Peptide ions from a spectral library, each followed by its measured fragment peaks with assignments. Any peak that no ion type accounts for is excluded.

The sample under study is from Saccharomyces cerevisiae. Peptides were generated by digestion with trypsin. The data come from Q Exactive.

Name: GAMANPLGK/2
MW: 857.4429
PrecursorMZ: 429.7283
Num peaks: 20
70.066 17 Imm-P
84.081 27 Imm-K-17
86.097 100 Imm-L/I
87.056 10 Imm-N
101.071 42 a_2
104.053 60 Imm-M
129.066 17 b_2
129.102 21 y_1-18
130.086 10 y_1-17
147.113 12 y_1
175.090 7 internal AM-28
203.085 4 internal AM
204.133 14 y_2
260.107 3 b_3
317.218 3 y_3
414.179 2 internal MANP
414.270 29 y_4
528.317 16 y_5
599.348 28 y_6
730.390 12 y_7
Posterior probability: 99%